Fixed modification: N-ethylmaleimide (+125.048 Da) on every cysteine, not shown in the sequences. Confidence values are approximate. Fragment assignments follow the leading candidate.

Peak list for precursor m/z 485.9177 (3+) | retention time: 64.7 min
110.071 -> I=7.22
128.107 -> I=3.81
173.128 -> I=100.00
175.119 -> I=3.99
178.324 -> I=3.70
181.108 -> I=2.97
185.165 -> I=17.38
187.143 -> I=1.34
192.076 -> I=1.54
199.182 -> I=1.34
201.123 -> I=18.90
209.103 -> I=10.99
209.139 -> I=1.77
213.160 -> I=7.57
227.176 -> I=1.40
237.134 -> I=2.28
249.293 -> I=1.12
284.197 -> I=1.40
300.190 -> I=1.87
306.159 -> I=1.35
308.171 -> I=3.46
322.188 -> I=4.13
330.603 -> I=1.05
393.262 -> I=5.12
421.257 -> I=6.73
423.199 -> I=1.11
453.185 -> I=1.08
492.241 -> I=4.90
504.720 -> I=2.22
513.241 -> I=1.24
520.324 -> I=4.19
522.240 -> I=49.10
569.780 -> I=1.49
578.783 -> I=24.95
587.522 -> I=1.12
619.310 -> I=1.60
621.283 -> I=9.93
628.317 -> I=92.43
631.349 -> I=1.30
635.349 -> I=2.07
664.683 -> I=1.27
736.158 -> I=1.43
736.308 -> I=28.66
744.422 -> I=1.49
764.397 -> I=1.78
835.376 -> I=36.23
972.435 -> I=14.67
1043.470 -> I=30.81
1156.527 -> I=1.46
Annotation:
y(1) +R 175.119
y(2) +M 306.159
y(3) +W 492.241
y(4) +E 621.283
y(5) +D 736.308
y(6) +V 835.376
y(7) +H 972.435
y(8) +A 1043.470
y(8)++ 522.240
y(9)++ +I 578.783
y(10)++ +V 628.317
b(2) +SI 201.123
b(3) +V 300.190
y(9)-H2O++ 569.780
y(10)-H2O++ 619.310
a(2) 173.128
int(AH-CO) 181.108
int(IV-CO) 185.165
int(AH) 209.103
int(HV-CO) 209.139
int(IV) 213.160
int(HV) 237.134
int(VIA) 284.197
int(AHV) 308.171
int(IAH) 322.188
int(VIAH) 421.257
int(AHVD) 423.199
immonium H 110.071
Peptide: SIVIAHVDEWMR
Assignment confidence: near certain
Elemental formula: C65H102N18O18S | Theoretical neutral mass: 1454.7340 Da | Intensity explained: 92% | Cleavages seen: 10 of 11 | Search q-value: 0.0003 | Protein: Ribosomal RNA-processing protein 7 C-terminal domain-containing protein (FGENESH: predicted gene_17.140, A0A0K3CVS7) | Position in protein: 185-196 | Observed mass: 1454.731 Da

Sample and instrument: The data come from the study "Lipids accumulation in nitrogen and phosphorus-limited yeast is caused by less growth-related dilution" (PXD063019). Species in the dataset: Yarrowia lipolytica and Rhodotorula toruloides. Sample details: strain: IFO0880; material: cells; method: label-free data-dependent acquisition, Orbitrap Fusion Lumos. The peptides come from proteins digested with trypsin. Dissociation method: HCD.